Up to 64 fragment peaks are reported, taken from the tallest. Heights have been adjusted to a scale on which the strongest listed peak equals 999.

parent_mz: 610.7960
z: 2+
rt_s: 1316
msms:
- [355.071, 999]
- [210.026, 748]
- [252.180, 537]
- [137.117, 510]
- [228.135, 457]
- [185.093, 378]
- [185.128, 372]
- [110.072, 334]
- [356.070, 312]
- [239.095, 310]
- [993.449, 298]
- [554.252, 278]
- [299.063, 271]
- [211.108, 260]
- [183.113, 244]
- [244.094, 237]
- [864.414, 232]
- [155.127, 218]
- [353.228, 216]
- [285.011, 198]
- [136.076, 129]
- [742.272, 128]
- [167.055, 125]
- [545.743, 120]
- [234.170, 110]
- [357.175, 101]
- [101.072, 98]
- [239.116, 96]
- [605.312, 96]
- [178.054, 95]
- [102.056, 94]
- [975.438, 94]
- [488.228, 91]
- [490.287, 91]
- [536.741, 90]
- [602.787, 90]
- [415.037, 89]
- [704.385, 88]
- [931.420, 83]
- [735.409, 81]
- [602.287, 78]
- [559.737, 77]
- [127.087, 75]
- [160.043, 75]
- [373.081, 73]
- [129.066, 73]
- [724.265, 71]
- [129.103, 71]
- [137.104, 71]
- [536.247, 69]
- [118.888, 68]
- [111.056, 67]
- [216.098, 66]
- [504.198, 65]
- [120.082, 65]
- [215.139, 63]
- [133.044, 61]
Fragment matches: 252.18 -> y_2; 137.12 -> y_1-H2O; 228.14 -> b_2; 110.07 -> imm. H; 993.45 -> y_8; 554.25 -> y_9++; 211.11 -> b_2-NH3; 864.41 -> y_7; 155.13 -> y_1; 353.23 -> y_3; 545.74 -> y_9-NH3++; 234.17 -> y_2-H2O; 357.18 -> b_3; 605.31 -> y_5; 102.06 -> imm. E; 975.44 -> y_8-H2O; 488.23 -> y_8-H2O++; 490.29 -> y_4; 602.79 -> p-NH3++ isotope; 704.39 -> y_6; 602.29 -> p-NH3++; 133.04 -> imm. C(cam)
Shortlist: {"LNEC[Carbamidomethyl]VDHTPK[Label:13C(6)15N(2)]": 0.99}
PTMs: carbamidomethylation on C4 and a heavy SILAC label on K10
Formula: C44[13C]6H81N13[15N]2O18S
Monoisotopic mass: 1219.5747 Da
Backbone bonds with an ion: 9 of 9

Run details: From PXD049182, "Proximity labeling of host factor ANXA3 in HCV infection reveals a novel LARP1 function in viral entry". The study looks for host proteins near annexin A3 (ANXA3) in hepatitis C virus-infected hepatoma cells, using BioID2 proximity labeling with SILAC quantification. ANXA3-BioID2 or BioID2-only cells, HCV-infected or uninfected, were biotin-labeled. Recorded for this sample: organism: Homo sapiens; hepatitis C virus; strain: Huh7.5; material: cell lysate streptavidin pull-down; extract: biotinylated proteins, streptavidin enrichment, in-gel trypsin digest. Protease for the digest: trypsin. Fragmentation by HCD; spectra measured on Q Exactive.